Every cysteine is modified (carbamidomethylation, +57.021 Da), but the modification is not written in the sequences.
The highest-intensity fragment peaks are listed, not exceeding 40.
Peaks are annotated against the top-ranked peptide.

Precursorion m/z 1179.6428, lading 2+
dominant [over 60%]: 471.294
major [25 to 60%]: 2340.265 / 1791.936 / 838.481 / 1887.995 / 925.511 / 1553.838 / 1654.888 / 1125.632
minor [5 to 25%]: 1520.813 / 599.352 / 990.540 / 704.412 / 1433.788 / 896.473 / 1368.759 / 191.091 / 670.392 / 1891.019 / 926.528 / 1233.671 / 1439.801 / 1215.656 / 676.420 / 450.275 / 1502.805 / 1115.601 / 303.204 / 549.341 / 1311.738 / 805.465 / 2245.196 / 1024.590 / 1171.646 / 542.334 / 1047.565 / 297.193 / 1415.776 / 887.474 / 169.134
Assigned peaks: 471.294 (y5), 1791.936 (y20), 838.481 (y10), 1887.995 (b21), 925.511 (y11), 1553.838 (y18), 1654.888 (y19), 1125.632 (y13), 1520.813 (b16), 599.352 (y7), 990.540 (b10), 704.412 (b7), 1433.788 (b15), 896.473 (y20^2+), 1368.759 (y16), 670.392 (y8), 1891.019 (y21), 1233.671 (b13), 1439.801 (y17), 1215.656 (b13-H2O), 676.420 (a7), 450.275 (b5-H2O), 1502.805 (b16-H2O), 303.204 (y3), 549.341 (b6-H2O), 1311.738 (y15), 805.465 (b8), 2245.196 (y25), 1024.590 (y12), 542.334 (y6), 1047.565 (b11), 1415.776 (b15-H2O), 887.474 (y20-H2O^2+)
Top candidate: LGPVTVHTNAGSVTVSPAAGAPAGVK [0.99]
Molecular formula: C103H172N30O33
Mass error: +0.3 ppm
Backbone bonds with an ion: 17 of 25
From protein: TQXA domain-containing protein (SRIMR7_26685, A0ABY3Z6I0)
Species: Streptomyces rimosus

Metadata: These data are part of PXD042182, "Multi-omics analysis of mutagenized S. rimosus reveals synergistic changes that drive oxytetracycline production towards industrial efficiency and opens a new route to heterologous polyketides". The sample under study is from Streptomyces rimosus subsp. rimosus. Experimental condition: material: cells. Proteolysis was carried out with trypsin. Data were collected on Q Exactive HF. The peak lists were processed by MaxQuant, which moves fragments of known charge to their 1+ m/z.